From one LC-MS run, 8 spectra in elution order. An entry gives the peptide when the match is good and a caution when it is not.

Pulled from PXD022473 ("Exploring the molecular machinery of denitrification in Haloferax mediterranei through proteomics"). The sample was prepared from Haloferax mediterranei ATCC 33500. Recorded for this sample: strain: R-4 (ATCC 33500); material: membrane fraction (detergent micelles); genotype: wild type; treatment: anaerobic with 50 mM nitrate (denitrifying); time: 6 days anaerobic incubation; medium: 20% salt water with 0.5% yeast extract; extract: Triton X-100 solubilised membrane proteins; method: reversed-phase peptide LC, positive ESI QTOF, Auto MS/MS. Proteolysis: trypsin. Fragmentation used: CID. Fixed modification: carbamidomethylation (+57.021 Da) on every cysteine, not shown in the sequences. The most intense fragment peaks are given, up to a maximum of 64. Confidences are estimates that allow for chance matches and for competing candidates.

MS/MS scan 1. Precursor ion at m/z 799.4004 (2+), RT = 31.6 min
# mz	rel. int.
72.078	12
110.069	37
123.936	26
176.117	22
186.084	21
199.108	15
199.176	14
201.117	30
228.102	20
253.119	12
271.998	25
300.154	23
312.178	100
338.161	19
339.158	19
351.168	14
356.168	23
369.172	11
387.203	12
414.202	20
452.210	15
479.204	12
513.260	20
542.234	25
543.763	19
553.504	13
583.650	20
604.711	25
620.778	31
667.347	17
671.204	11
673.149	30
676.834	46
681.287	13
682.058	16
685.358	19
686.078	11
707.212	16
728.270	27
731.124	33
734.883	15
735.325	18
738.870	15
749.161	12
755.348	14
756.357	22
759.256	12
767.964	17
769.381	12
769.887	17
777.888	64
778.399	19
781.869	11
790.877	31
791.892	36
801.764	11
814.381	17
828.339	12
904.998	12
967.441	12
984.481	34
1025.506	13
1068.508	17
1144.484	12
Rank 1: VEANVTAVTK[Carbamyl]DDHR
Certainty: fairly confident
Other possibilities: n/a
Peak identities:
mz,ion
312.178,y2+
676.834,y12-NH3++
110.069,imm. H
984.481,y8+
790.877,precursor-NH3++
542.234,y4+
300.154,b3+
513.260,b5+
414.202,b4+
685.358,b7+
1068.508,y9-NH3+
814.381,y6+
667.347,b7-H2O+
967.441,y8-NH3+

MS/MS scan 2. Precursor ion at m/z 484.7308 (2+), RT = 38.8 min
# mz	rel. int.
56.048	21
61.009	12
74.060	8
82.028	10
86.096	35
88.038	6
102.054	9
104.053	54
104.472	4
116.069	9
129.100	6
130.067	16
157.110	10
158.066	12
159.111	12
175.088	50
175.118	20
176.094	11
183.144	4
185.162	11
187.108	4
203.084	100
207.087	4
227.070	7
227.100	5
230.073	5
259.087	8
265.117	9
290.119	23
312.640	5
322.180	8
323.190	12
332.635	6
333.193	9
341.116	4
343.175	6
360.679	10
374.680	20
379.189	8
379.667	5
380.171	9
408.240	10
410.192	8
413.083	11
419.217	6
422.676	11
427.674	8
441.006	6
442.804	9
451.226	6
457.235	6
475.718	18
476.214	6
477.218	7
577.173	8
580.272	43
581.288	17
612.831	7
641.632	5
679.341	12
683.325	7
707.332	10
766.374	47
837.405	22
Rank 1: MASVEEFR
Certainty: confident
Other possibilities: n/a
Peak identities:
mz,ion
203.084,b2+
104.053,imm. M
175.088,a2+
766.374,y6+
580.272,y4+
290.119,b3+
837.405,y7+
374.680,y6-H2O++
175.118,y1+
475.718,precursor-H2O++
679.341,y5+
159.111,internal-SV-CO
157.110,y1-H2O+
102.054,imm. E
476.214,precursor-NH3++
451.226,y3+
187.108,internal-SV

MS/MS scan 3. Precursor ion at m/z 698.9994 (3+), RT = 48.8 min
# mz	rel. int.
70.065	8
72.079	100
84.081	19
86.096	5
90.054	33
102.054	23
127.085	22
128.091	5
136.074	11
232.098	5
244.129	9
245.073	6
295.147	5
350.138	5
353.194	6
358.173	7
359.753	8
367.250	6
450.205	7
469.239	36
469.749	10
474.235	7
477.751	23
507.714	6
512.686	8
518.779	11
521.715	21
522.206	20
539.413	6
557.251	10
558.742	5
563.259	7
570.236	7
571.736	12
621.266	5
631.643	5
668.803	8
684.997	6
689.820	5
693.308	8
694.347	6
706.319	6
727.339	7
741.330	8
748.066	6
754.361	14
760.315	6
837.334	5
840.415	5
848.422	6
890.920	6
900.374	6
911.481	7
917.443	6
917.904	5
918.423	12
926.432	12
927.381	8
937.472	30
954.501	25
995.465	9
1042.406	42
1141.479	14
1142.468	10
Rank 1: YREEYGEDVPLRPDDK[Carbamyl]A
Certainty: tentative
Other possibilities: n/a
Peak identities:
mz,ion
72.079,imm. V
1042.406,b8+
469.239,y8-NH3++
90.054,y1+
937.472,y8-NH3+
954.501,y8+
102.054,imm. E
477.751,y8++
521.715,b8++
1141.479,b9+
754.361,b12++
136.074,imm. Y
518.779,y9-NH3++
244.129,y2-NH3+
741.330,b5+
693.308,precursor-NH3+++
70.065,imm. P
927.381,b7+
358.173,y3-H2O+
727.339,y6-NH3+
694.347,internal-PLRPDD
917.904,b15++
86.096,imm. L/I
840.415,y7-NH3+

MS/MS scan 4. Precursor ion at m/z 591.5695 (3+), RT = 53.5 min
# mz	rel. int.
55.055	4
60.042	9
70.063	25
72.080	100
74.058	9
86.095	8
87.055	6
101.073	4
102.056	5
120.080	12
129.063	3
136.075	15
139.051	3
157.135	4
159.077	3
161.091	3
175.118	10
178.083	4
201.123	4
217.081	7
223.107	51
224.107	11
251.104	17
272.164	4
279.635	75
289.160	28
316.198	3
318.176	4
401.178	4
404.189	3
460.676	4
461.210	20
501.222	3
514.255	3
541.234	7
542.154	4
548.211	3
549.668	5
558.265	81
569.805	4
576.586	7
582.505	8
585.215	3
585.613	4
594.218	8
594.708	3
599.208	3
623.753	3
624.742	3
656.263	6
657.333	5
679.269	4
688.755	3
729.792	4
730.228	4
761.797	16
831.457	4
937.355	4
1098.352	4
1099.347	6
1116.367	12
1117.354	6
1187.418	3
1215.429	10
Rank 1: SYFEMM[Oxidation]DSSVPGDNR, carrying a sodium ion in place of a proton (+21.982 Da) at an undetermined site
Certainty: tentative
Other possibilities: SYFEM[Oxidation]MDSSVPGDNR, carrying a sodium ion in place of a proton (+21.982 Da) at an undetermined site [tentative]
Positional isomers that this scan does not fully resolve.
Peak identities for the leading candidate:
mz,ion
72.080,imm. V
558.265,y5+
279.635,y5++
223.107,a2+
289.160,y2+
70.063,imm. P
461.210,y4+
251.104,b2+
761.797,y13++
136.075,imm. Y
1116.367,b9+
120.080,imm. F
175.118,y1+
1215.429,b10+
541.234,y5-NH3+
87.055,imm. N
102.056,imm. E
657.333,y6+
1098.352,b9-H2O+
679.269,y12-H2O++
623.753,y11++
404.189,y3+

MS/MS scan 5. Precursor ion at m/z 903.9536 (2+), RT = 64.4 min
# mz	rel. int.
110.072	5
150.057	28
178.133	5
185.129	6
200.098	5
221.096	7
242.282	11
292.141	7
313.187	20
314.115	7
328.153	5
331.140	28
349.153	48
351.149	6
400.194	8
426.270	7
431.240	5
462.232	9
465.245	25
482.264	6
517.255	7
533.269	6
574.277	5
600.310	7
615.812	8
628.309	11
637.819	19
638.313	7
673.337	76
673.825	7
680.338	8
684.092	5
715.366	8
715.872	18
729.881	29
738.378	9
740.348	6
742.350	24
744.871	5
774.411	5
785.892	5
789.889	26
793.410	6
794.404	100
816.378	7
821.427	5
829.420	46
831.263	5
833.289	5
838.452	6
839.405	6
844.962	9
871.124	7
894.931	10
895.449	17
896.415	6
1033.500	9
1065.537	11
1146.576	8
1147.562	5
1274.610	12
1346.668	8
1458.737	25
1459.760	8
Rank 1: IDVHYNPGHIQAIQAM
Certainty: confident
Other possibilities: n/a
Peak identities:
mz,ion
673.337,b12++
349.153,y3+
829.420,b15++
729.881,b13++
331.140,y3-H2O+
150.057,y1+
789.889,y14++
465.245,b4+
1458.737,b13+
742.350,b6+
313.187,internal-IQA
637.819,b11++
895.449,precursor-NH3++
1274.610,b11+
628.309,b5+
1065.537,y10+
894.931,precursor-H2O++
1033.500,b9+
462.232,y4+
1146.576,b10+
400.194,internal-VHY
426.270,internal-IQAI
517.255,b9++
600.310,a5+
221.096,y2+
292.141,internal-PGH
185.129,internal-AI
839.405,b7+
533.269,y5+
896.415,b8+
740.348,y13++
774.411,y7+
110.072,imm. H

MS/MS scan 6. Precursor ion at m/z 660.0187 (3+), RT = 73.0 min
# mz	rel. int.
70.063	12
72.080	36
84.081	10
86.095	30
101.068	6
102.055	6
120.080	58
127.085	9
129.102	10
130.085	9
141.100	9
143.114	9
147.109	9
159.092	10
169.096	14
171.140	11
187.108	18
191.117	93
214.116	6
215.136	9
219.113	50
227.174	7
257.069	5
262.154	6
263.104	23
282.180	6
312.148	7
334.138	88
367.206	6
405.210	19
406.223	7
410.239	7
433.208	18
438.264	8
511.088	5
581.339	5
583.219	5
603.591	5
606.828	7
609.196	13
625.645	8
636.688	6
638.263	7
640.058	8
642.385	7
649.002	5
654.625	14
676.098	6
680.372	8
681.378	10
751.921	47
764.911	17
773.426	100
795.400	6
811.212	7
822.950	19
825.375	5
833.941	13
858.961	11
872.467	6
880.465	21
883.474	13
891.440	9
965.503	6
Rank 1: AFDVPAIQK[Carbamyl]AVDAGNYKK
Certainty: doubtful
Other possibilities: n/a
Peak identities:
mz,ion
773.426,y14++
191.117,a2+
334.138,b3+
120.080,imm. F
219.113,b2+
72.080,imm. V
86.095,imm. L/I
263.104,internal-FD
880.465,y16++
405.210,a4+
822.950,y15++
433.208,b4+
764.911,y14-NH3++
169.096,internal-PA
70.063,imm. P
129.102,y1-H2O+
84.081,imm. K-NH3
130.085,y1-NH3+
680.372,y6+
438.264,y3+
410.239,internal-PAIQ
795.400,y7+
282.180,internal-PAI
965.503,y9+
581.339,internal-PAIQK[Carbamyl]

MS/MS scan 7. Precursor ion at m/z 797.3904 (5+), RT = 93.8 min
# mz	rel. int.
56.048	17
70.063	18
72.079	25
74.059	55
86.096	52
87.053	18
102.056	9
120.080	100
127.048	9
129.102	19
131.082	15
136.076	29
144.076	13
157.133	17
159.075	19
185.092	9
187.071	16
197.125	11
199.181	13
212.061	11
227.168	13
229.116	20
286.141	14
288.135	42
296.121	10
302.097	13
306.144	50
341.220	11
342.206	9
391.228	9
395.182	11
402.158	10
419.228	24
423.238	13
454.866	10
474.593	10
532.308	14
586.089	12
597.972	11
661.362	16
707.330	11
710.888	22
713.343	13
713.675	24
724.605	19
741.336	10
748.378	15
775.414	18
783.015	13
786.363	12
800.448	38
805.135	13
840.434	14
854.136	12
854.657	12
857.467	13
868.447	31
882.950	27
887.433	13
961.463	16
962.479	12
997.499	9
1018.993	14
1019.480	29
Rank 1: ASFLLDTLSVVHETETTTN[Deamidated]GEGEEVETYKPGTLGVEK isolated at M+1
Certainty: fairly confident
Other possibilities: n/a
Peak identities:
mz,ion
120.080,imm. F
74.059,y1++
86.096,imm. L/I
306.144,b3+
288.135,b3-H2O+
800.448,y8+
868.447,y16++
136.076,imm. Y
72.079,imm. V
419.228,b4+
713.675,y20+++ isotope
710.888,y13++
229.116,internal-LD
159.075,b2+
129.102,y1-H2O+
70.063,imm. P
775.414,y14++
661.362,y12++
961.463,y18++
187.071,internal-GE
748.378,b7+
131.082,a2+
532.308,b5+
1018.993,y19++
286.141,internal-GVE
302.097,internal-N[Deamidated]GE
713.343,y20+++
102.056,imm. E

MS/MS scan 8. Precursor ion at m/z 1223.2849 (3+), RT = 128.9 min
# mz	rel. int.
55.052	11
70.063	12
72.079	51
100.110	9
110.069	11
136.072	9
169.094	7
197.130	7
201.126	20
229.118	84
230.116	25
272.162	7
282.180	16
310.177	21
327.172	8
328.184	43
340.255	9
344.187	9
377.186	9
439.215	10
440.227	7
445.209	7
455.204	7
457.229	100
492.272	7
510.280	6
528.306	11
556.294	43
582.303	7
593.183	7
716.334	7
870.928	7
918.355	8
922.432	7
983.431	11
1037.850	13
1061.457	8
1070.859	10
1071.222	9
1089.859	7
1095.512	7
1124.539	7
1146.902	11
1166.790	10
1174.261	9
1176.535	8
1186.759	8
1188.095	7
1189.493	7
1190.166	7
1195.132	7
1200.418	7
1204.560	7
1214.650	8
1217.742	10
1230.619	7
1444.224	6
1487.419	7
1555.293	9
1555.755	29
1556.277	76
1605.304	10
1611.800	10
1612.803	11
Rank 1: EVVEVPEPVEWSDALVFKPADVAAGYVWYFPR isolated at M+3
Certainty: doubtful
Other possibilities: n/a
Peak identities:
mz,ion
457.229,b4+
229.118,b2+
72.079,imm. V
556.294,b5+
328.184,b3+
310.177,b3-H2O+
201.126,a2+
70.063,imm. P
1612.803,y14+ isotope
439.215,b4-H2O+
1611.800,y14+
1555.293,y27++
197.130,internal-VP
582.303,y4+